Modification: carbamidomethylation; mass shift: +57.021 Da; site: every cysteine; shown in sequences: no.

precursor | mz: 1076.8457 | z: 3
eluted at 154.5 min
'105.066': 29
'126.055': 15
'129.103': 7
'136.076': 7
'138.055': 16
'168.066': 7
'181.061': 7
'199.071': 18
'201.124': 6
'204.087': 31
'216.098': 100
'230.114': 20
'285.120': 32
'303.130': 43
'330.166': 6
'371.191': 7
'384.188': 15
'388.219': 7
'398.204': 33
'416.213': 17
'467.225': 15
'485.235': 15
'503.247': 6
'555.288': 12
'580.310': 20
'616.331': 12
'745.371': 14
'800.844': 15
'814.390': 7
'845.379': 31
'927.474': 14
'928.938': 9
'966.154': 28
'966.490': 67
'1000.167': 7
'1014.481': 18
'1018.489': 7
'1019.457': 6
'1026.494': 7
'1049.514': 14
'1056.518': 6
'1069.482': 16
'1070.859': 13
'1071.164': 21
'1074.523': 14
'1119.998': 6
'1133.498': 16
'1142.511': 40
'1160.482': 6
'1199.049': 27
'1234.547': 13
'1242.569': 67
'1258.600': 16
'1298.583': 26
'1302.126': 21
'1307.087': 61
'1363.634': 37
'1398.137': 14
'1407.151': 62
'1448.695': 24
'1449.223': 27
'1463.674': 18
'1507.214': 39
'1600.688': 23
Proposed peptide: SQSLSLESLEPNSGAKPANSAAEN(deam)GFQEHEV, 0.90
Matched intensity: 68%
Backbone bonds with an ion: 13 of 30
Protein match: G-protein coupled receptor 39 (GPR39, O43194)
Taxon: Homo sapiens
Order not shown by the fragments: S1-Q2, P11-K16, P17-A21, A22-N24, G25-E28, H29-V31
Peak assignments: b2-NH3 at 199.071, internal SL at 201.124, b2 at 216.098, internal SAA at 230.114, b3-H2O at 285.120, b3 at 303.130, internal SLE at 330.166, y3 at 384.188, a4 at 388.219, b4-H2O at 398.204, b4 at 416.213, b5-H2O at 485.235, b5 at 503.247, internal PNSGAK at 555.288, b6 at 616.331, b7 at 745.371, y15 2+ at 800.844, b8-H2O at 814.390, y7 at 845.379, b9-H2O at 927.474, b21-NH3 2+ at 1026.494, b10-H2O at 1056.518, y21-NH3 2+ at 1069.482, precursor-NH3 3+ at 1071.164, b10 at 1074.523, y22-H2O 2+ at 1133.498, y22 2+ at 1142.511, y10 at 1160.482, y23 2+ at 1199.049, y24 2+ at 1242.569, y25-NH3 2+ at 1298.583, y25 2+ at 1307.087, y26 2+ at 1363.634, y27-H2O 2+ at 1398.137, y27 2+ at 1407.151, y28 2+ at 1463.674, y29 2+ at 1507.214, y15 at 1600.688

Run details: Species: Homo sapiens. Experimental condition: material: cells; strain: 143B.TK- and its rho0 derivative (mixed); method: SILAC labelling, Q Exactive; silac mix: rho0 cells versus parental 143B.TK- cells. These are HCD spectra.